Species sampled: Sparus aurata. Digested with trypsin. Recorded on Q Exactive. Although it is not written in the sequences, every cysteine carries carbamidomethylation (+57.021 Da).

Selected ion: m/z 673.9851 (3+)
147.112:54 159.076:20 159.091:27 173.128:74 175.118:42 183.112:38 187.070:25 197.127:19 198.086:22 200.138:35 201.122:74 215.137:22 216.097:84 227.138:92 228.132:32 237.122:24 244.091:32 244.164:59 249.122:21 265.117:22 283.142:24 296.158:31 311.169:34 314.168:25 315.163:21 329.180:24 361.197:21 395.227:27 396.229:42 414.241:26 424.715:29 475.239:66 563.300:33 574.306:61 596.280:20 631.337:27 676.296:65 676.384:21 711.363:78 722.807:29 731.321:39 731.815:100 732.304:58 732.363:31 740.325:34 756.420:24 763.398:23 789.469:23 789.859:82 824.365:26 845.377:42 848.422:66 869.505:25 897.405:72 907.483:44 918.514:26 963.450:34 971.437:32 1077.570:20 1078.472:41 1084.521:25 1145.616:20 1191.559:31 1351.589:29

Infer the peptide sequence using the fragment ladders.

Since the precursor at m/z 673.9851 has charge 3+, its neutral mass is 2018.933 Da.

The y ions, taken from the C-terminus, build up from water plus a proton (19.018):
y1 175.118: +156.100 = R
y2 361.197: +186.079 = W
y3 475.239: +114.042 = N
y4 574.306: +99.067 = V
y5 711.363: +137.057 = H
y6 848.422: +137.059 = H
y7 963.450: +115.028 = D
y8 1078.472: +115.022 = D
y9 1191.559: +113.087 = L/I
y10 1351.589: +160.030 = C(+57.02)
Subtracting the last y ion from MH+: 668.35 = a gap (residues unknown)

b fragments, read from the N-terminus, starting with one proton (1.007):
b(n) 227.138: +226.131 = a gap (residues unknown)
b(n) 314.168: +87.030 = S

Between the cleavages of b 314.168 and y 1351.589, by the precursor mass: 355.19 = a gap (residues unknown)

From these steps alone: <226.131>S<355.19>CLDDHHVNWR. Read L as L or I.

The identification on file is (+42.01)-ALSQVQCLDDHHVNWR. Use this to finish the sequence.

- (+42.01)-AL: calculated 226.132, observed 226.131
- QVQ: calculated 355.186, observed 355.19
Calculated mass 2018.938 Da; observed 2018.933 Da.

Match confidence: 99%
Interpreted peaks: y_1+ (175.12) | y_2+ (361.20) | y_3+ (475.24) | y_4+ (574.31) | y_5+ (711.36) | y_6+ (848.42) | y_6++ (424.72) | y_7+ (963.45) | y_8+ (1078.47) | y_9+ (1191.56) | y_9++ (596.28) | y_10+ (1351.59) | y_10++ (676.30) | y_11++ (740.33) | y_12++ (789.86) | y_14++ (897.41) | b_2+ (227.14) | b_3+ (314.17) | y_11-H2O++ (731.32) | y_11-NH3++ (731.82) | y_13-NH3++ (845.38) | b_3-H2O+ (296.16) | internal LS-CO (173.13) | internal LS-H2O (183.11) | internal SQ-H2O (198.09) | internal QV-CO (200.14) | internal LS (201.12) | internal SQ (216.10) | internal QV (228.13) | internal LSQ-H2O (311.17) | internal SQV (315.16) | internal LSQ (329.18) | immonium W (159.09)